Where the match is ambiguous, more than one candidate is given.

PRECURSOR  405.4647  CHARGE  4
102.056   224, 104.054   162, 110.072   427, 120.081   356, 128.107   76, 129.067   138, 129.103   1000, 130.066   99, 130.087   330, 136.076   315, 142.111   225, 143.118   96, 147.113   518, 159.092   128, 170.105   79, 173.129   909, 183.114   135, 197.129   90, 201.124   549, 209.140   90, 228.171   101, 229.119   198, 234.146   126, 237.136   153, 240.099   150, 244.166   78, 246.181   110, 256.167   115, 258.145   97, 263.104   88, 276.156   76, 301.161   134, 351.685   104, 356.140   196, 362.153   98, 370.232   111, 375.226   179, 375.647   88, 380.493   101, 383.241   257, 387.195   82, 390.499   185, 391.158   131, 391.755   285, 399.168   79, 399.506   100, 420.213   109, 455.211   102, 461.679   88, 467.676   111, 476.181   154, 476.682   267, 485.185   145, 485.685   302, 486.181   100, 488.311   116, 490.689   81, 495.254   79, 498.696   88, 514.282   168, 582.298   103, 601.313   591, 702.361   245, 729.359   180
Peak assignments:
m/z 102.06: Imm-E
m/z 104.05: Imm-M
m/z 110.07: Imm-H
m/z 120.08: Imm-F
m/z 129.10: y1-H2O
m/z 130.09: y1-NH3
m/z 147.11: y1
m/z 201.12: a2
m/z 228.17: y2-H2O
m/z 229.12: b2
m/z 246.18: y2
m/z 301.16: y5²⁺
m/z 351.69: y6²⁺
m/z 356.14: int(SMH)
m/z 383.24: y3
m/z 455.21: int(SMHV)
m/z 514.28: y4
m/z 582.30: y10²⁺
m/z 601.31: y5
m/z 702.36: y6
Leading candidate: VEQVKFDATSMHVK [very strong, 99%]
Modified residues: none
Chemical formula: C71H115N19O22S
Monoisotopic mass: 1617.8185 Da
Precursor error: +6.9 ppm
Explained intensity: 47%
Bonds covered: 8 of 13
From protein: Villin-1 (VIL1, P09327)
Protein positions: 370-383
Species: Homo sapiens
Measured neutral mass: 1617.830 Da
Stretches of unproven order: V1-E2, Q3-V4, K5-A8

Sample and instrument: Taxonomy: Homo sapiens. The sample: material: colorectal tissue, microdissected cells (FFPE); clinical group: adenoma. Cleavage enzyme: trypsin. The experiment used HCD for fragmentation.